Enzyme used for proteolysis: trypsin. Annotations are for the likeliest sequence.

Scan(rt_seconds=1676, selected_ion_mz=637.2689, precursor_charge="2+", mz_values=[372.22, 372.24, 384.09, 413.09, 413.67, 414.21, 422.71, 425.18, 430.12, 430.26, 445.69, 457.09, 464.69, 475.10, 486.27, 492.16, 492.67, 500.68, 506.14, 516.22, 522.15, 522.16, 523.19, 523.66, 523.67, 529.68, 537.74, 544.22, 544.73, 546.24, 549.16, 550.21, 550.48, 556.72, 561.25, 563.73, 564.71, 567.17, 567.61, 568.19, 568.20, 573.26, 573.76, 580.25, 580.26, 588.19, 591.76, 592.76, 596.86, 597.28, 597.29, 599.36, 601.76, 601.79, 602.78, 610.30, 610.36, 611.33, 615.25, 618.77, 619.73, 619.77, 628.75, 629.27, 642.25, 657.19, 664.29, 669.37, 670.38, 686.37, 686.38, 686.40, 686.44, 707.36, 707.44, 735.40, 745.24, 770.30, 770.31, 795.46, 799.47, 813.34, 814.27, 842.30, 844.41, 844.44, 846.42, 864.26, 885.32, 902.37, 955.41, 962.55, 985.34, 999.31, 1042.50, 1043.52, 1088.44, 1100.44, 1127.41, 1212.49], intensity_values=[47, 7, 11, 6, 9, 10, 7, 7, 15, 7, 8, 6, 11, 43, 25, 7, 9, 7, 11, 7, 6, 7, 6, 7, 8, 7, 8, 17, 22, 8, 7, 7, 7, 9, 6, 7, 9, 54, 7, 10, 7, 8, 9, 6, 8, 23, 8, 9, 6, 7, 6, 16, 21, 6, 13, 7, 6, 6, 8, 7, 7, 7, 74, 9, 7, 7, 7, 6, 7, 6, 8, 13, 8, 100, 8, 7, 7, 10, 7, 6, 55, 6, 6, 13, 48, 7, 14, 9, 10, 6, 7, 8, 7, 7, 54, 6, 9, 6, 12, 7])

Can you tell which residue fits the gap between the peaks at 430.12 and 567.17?
Gap: 137.05 | Match: histidine (H) | Residue mass: 137.06

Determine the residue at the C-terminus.
Lysine, K.

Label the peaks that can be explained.
610.30 y(5), 707.36 y(6) +P, 844.41 y(7) +H, 422.71 y(7)(2+), 544.22 y(8)(2+) +Y(+79.97), 430.12 b(2) +WY(+79.97), 567.17 b(3) +H, 1127.41 b(8), 549.16 b(3)-H2O, 628.75 parent-NH3(2+), 561.25 PGC(+57.02)FV internal, 544.73 y(8)(2+) iso1

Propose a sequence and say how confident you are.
{"WY(+79.97)HPGC(+57.02)FVK": "99%"}